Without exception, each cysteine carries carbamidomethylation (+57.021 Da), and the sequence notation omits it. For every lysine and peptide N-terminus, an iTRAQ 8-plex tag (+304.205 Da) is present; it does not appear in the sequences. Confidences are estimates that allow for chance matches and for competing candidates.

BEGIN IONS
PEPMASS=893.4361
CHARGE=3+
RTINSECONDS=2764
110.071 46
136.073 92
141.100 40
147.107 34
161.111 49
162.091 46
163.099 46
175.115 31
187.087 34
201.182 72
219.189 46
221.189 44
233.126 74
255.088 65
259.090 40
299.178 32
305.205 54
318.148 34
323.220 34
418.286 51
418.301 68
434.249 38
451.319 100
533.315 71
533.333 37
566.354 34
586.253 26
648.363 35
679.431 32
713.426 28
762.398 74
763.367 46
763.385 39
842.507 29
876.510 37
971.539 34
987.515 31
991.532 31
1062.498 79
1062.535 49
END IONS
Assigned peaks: y1 at 451.319, y2 at 566.354, y3 at 713.426, b1 at 418.301, b2 at 533.315, b3 at 648.363, b4 at 763.385, b7 at 1062.535, y5-H2O at 987.515, internal PYG at 318.148, imm Y at 136.073
Ranking:
#1 IN[+0.9840]DDVEAPYGYMEYFDK 50%
#2 LN[+0.9840]DDVEAPYGYMEYFDK 50%
These differ only by I and L, which have the same mass.

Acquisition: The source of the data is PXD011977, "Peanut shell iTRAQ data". Species of origin: Arachis hypogaea. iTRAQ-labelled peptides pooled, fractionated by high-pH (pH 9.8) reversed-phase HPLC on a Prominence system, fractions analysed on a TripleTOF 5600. Proteolysis was carried out with trypsin. Measurements were performed with TripleTOF 5600 as the instrument.